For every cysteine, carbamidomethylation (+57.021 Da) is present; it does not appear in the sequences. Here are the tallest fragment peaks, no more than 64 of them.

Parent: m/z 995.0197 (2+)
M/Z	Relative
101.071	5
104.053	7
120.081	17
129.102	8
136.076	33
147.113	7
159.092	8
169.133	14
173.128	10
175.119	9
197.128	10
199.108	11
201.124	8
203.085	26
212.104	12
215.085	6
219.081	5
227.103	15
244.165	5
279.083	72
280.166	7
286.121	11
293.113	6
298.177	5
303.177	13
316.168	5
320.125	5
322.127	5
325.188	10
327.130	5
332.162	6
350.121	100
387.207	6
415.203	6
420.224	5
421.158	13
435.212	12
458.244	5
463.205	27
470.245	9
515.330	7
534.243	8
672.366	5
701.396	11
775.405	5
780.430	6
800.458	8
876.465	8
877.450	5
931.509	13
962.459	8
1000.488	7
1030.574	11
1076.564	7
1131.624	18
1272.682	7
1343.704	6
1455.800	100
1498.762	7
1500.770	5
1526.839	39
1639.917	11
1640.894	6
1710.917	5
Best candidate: MM(ox)AIAPNLTVMVGELVGAR
Estimated probability: 0.50
Alternative assignments: M(ox)MAIAPNLTVMVGELVGAR, 0.45
Positional isomers that this scan does not fully resolve.
Annotation for the leading candidate: 104.053 M immonium; 173.128 int. TV-CO; 175.119 y1; 201.124 int. TV; 212.104 int. PN; 215.085 b2-CH4SO; 219.081 int. M(ox)A; 279.083 b2; 286.121 b3-CH4SO; 303.177 y3; 322.127 a3; 325.188 int. PNL; 332.162 int. M(ox)AI; 350.121 b3; 387.207 int. VMVG; 435.212 a4; 463.205 b4; 470.245 b5-CH4SO; 515.330 y5; 534.243 b5; 701.396 y7; 800.458 y8; 931.509 y9; 1030.574 y10; 1131.624 y11; 1455.800 y14; 1526.839 y15; 1639.917 y16

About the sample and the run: Proteins were subjected to digestion with trypsin. Spectrometer: Q Exactive HF.